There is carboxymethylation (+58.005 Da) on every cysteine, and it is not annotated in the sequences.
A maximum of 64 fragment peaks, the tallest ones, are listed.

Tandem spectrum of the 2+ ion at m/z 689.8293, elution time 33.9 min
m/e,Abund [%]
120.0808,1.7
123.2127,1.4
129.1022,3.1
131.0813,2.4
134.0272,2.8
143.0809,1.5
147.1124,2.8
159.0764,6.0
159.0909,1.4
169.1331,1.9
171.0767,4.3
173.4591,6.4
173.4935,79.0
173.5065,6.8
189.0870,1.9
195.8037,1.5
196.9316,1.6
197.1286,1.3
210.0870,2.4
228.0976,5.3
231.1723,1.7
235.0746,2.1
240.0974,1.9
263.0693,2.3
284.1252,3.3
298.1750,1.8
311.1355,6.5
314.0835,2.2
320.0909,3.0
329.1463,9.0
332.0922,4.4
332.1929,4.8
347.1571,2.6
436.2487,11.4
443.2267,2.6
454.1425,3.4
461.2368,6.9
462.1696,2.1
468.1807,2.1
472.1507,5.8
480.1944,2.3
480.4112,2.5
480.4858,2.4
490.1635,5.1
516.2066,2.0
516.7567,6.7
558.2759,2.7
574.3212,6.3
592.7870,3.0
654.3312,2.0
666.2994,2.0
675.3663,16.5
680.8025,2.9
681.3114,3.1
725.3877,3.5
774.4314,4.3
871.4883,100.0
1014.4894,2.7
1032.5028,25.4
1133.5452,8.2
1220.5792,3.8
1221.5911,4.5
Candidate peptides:
  ASSTCPVTLENAK	0.99
Modifications: only the fixed ones | Chemical formula: C56H95N15O23S | Monoisotopic mass: 1377.6446 Da | Bonds covered: 10 of 12 | Order not shown by the fragments: A1-S2, N11-A12
Assigned peaks:
- 871.4883: y8
- 1032.5028: y9
- 675.3663: y6
- 436.2487: y8^2
- 329.1463: b4-H2O
- 1133.5452: y10
- 461.2368: y4
- 516.7567: y9^2
- 574.3212: y5
- 159.0764: b2
- 228.0976: b3-H2O
- 490.1635: b5-H2O
- 332.1929: y3
- 1221.5911: y11 M+1
- 171.0767: int(ST-H2O)
- 774.4314: y7
- 1220.5792: y11
- 129.1022: y1-H2O
- 681.3114: parent-NH3^2
- 147.1124: y1
- 1014.4894: y9-H2O
- 558.2759: y10-H2O^2
- 443.2267: y4-H2O
- 347.1571: b4
- 131.0813: a2
- 263.0693: int(TC)
- 235.0746: int(TC-CO)
- 169.1331: int(PV-CO)
- 189.0870: int(ST)
- 298.1750: int(PVT)
- 197.1286: int(PV)

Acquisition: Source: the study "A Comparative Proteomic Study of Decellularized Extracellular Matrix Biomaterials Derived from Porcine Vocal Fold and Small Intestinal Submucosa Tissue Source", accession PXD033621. Source species: Sus scrofa. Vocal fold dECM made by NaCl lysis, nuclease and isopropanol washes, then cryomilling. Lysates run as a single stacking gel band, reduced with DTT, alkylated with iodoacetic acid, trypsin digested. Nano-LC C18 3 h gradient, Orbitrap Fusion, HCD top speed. Recorded for this sample: material: vocal fold; treatment: decellularized. Cleaved with trypsin. The instrument used was Orbitrap Fusion.